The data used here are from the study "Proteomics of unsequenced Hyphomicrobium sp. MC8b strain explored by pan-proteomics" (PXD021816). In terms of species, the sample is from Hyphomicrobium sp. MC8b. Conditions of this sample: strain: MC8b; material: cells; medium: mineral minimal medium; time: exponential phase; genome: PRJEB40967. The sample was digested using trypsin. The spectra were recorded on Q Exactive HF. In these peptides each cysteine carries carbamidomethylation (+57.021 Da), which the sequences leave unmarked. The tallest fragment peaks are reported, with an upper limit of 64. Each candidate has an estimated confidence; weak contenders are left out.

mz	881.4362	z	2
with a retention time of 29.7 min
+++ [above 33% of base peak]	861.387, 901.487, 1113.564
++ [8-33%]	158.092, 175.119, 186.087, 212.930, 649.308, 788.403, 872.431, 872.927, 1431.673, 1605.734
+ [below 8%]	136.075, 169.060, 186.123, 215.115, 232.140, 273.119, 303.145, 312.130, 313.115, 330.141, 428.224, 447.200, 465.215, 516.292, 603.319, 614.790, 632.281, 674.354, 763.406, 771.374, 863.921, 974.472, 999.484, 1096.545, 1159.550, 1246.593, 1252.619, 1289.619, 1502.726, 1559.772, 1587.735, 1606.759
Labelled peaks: no assignments
Ranked matches: not identified
Observed mass: 1760.858 Da